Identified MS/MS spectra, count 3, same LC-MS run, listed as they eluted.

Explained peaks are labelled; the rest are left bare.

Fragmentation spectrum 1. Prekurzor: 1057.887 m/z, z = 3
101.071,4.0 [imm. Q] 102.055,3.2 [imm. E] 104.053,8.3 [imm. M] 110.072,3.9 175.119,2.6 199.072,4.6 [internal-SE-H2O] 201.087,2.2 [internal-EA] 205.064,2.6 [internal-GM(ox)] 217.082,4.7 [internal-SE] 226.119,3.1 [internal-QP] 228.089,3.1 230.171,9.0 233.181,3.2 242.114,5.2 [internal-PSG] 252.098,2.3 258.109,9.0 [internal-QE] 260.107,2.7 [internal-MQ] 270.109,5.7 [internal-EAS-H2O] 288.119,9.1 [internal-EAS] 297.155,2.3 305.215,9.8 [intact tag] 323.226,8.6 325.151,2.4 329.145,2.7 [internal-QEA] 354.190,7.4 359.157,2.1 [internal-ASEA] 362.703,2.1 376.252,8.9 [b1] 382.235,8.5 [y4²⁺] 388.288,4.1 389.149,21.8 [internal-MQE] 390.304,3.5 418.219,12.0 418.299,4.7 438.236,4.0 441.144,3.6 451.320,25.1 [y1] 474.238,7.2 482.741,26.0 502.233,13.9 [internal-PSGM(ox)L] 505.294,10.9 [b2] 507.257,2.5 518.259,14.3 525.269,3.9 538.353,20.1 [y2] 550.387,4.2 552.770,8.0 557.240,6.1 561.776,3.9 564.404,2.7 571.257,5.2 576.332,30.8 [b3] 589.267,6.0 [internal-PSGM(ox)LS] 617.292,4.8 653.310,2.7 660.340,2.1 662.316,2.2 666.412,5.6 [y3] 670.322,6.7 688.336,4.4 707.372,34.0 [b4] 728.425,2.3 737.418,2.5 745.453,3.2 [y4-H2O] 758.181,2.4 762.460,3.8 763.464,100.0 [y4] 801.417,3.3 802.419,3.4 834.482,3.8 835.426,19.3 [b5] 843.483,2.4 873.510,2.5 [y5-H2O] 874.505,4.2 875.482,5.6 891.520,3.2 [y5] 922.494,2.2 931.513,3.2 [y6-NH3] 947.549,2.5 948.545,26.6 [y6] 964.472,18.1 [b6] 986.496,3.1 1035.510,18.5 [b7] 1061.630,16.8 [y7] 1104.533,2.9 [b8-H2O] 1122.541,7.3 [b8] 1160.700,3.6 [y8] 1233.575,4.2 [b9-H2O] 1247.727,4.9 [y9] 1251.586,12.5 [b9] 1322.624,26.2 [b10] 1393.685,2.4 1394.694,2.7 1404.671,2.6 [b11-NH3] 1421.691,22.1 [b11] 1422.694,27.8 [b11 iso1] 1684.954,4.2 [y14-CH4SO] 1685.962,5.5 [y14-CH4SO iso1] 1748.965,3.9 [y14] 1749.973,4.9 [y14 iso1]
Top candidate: (tmtpro)-AEAMQEASEAVPSGM(ox)LSVLGQPQSK(tmtpro) selected as M+2, 0.98
Theoretical neutral mass: 3168.6292 Da | Protein's organism: Homo sapiens

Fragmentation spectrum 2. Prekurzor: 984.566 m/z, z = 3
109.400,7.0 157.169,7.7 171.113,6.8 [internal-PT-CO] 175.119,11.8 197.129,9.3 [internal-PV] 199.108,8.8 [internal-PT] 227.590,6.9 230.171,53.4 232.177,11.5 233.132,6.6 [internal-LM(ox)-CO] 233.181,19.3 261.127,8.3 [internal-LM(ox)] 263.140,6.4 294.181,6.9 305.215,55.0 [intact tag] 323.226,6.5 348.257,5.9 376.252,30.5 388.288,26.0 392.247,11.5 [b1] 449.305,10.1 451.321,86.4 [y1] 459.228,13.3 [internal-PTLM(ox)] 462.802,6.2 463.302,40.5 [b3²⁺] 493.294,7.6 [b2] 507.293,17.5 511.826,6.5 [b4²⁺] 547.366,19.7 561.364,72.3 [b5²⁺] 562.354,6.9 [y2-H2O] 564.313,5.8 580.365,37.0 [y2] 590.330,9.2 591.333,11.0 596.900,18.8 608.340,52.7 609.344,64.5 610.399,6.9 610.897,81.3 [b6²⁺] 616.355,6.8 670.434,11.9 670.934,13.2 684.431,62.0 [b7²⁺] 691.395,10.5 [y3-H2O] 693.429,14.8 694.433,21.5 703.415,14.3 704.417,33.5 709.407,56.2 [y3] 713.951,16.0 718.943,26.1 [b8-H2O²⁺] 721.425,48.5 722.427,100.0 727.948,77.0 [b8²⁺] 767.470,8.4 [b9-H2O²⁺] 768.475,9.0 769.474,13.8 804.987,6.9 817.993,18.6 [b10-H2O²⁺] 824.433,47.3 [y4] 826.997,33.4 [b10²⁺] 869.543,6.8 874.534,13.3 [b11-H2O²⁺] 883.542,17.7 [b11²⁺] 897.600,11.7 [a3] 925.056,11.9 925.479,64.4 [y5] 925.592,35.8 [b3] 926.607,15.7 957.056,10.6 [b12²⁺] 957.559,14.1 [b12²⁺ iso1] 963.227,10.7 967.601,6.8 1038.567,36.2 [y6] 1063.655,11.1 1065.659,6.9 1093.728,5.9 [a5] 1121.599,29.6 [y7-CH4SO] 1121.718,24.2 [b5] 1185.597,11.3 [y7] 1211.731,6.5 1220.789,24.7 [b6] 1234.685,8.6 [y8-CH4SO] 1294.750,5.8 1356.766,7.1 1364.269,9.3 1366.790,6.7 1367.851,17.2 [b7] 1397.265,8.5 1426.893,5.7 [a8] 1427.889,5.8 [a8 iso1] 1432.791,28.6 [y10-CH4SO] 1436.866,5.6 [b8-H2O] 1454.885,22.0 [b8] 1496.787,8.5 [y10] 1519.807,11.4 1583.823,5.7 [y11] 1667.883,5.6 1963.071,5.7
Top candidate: (tmtpro)-STK(tmtpro)PVVFSPTLM(ox)LTDEEK(tmtpro) selected as M+1, 0.99
Theoretical neutral mass: 2949.6554 Da | Protein's organism: Homo sapiens

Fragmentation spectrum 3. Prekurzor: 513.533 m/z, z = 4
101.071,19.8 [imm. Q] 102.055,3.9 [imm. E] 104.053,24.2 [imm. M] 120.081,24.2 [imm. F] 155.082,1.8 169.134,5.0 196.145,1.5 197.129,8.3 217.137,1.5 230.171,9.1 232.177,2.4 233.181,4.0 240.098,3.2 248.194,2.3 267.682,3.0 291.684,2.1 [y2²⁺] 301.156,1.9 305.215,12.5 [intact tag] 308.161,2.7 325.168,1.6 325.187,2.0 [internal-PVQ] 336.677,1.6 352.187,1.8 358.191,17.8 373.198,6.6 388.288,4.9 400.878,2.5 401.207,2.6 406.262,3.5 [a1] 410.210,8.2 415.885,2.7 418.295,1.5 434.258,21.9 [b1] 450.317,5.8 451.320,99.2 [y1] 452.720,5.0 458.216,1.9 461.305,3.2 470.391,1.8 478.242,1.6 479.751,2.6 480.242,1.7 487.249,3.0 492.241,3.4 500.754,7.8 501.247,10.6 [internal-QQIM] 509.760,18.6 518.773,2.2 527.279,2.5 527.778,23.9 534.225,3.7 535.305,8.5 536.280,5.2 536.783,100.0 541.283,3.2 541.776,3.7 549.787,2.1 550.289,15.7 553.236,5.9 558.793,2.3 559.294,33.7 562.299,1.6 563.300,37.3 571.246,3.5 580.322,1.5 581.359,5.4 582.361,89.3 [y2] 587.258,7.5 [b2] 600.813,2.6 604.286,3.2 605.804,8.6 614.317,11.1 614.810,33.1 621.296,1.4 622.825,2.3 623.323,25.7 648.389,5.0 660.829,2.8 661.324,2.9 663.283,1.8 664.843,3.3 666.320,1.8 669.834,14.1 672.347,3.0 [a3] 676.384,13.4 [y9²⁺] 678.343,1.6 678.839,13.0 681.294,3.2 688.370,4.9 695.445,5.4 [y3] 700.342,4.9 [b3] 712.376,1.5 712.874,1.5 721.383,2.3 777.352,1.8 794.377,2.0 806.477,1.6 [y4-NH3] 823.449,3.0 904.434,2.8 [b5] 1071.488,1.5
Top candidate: (tmtpro)-EEIFGPVQQIMK(tmtpro) with an aluminium ion in place of three protons (+23.958 Da) (unlocalised), 0.90
Protein's organism: Homo sapiens

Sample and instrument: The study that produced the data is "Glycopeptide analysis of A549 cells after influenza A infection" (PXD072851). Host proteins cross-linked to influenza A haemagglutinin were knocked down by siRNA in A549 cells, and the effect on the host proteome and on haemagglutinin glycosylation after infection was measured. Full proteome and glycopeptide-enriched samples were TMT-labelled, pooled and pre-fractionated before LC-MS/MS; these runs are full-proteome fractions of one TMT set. The sample: organism: Homo sapiens; influenza A virus; strain: A549; material: cells; fraction: F13. Protease used: trypsin. Ions fragmented via HCD.